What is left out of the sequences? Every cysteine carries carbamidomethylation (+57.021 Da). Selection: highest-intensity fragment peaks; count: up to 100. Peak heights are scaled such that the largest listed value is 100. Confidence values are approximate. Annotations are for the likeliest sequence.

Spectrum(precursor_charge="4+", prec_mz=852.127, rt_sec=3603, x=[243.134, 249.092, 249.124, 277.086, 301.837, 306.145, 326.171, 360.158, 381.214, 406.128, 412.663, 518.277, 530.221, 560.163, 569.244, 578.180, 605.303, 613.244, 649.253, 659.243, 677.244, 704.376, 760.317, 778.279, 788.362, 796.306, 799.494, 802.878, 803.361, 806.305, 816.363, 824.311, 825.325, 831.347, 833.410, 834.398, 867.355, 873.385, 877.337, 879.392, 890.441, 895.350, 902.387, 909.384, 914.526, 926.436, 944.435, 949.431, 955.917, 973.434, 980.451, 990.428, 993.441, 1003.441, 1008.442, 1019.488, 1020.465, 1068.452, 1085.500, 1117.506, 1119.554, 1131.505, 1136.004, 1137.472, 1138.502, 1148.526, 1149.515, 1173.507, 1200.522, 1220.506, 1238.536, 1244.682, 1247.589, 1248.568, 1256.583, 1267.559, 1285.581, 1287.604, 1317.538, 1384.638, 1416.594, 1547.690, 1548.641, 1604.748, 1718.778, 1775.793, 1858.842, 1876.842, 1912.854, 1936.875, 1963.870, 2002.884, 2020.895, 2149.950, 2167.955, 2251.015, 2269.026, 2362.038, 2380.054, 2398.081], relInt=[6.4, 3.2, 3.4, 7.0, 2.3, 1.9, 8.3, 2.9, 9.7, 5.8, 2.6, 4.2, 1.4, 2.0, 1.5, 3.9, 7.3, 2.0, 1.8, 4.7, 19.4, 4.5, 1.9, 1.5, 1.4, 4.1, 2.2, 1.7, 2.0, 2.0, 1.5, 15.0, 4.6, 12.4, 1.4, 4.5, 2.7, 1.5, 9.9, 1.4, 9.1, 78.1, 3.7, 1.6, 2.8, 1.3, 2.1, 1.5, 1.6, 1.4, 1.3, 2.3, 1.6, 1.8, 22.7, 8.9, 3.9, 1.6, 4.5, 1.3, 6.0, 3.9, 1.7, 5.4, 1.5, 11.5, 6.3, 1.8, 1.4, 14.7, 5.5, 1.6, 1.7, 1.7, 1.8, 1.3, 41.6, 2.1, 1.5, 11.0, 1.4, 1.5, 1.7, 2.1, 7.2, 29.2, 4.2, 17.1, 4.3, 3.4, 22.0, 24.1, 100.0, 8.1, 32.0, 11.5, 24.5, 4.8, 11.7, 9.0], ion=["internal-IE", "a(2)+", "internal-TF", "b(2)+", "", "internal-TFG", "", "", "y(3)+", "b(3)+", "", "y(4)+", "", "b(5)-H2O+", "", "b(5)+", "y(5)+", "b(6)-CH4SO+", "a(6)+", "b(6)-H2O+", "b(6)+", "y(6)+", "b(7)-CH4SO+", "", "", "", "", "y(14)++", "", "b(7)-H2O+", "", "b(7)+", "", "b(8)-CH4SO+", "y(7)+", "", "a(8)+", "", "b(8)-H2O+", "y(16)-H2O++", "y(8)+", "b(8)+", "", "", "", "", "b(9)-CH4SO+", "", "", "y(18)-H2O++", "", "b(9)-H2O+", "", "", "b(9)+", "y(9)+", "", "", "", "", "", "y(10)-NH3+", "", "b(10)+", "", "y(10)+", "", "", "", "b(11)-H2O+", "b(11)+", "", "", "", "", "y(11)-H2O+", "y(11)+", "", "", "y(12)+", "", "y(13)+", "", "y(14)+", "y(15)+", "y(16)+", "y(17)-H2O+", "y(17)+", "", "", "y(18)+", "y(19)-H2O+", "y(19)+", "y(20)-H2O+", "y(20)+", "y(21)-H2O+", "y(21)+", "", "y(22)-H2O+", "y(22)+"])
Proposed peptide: M(ox)EEGDVFAIETFGSTGNGYVHEEGEVSHYAK (99%)
PTMs: oxidation on M1 | Formula: C148H213N37O54S | Calculated monoisotopic mass: 3404.4779 Da | Source protein: Methionine aminopeptidase 2 (SMACR_05580, A0A8S8ZGL3) | Residues: 315-345 | Organism: Sordaria macrospora

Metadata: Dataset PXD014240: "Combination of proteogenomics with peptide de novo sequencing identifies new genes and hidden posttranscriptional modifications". Organism of origin: Sordaria macrospora. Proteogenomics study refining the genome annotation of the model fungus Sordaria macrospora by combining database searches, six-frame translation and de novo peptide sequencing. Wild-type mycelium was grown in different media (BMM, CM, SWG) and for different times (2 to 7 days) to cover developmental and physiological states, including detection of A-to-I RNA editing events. Conditions of this sample: strain: R19027 (wild type); genotype: wild type; genome: PRJNA391581; material: mycelium; time: 7 days; medium: BMM liquid medium; method: trypsin digestion, pH 8. Digestion enzyme: trypsin.